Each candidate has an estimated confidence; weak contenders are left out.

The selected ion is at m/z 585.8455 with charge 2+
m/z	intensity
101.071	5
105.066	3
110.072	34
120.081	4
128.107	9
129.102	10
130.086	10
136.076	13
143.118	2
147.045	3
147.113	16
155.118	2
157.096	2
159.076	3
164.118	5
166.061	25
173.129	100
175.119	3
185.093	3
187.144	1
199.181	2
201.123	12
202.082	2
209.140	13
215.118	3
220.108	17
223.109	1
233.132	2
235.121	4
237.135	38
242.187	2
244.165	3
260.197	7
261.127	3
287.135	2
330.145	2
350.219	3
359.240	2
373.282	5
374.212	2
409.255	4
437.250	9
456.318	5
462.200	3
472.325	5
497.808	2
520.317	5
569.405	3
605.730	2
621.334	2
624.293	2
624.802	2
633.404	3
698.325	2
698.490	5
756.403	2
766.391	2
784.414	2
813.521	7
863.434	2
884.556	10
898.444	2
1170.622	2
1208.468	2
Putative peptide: TGQADLILLAR
Match confidence: fairly high, 90%
Modifications: none | Elemental formula: C51H91N15O16 | Calculated mass: 1169.6768 Da | Share of listed intensity explained: 9% | Backbone bonds with an ion: 7 of 10 | Order not fixed by the main ion series: T1-G2, L9-A10
Assigned peaks: 101.071 = immonium Q; 159.076 = b2; 175.119 = y1; 287.135 = b3; 359.240 = y3; 472.325 = y4; 497.808 = y9-H2O++; 698.490 = y6; 813.521 = y7; 884.556 = y8

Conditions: Digestion: trypsin. Processing: isotope clusters collapsed and converted to charge 1; other peaks left as measured.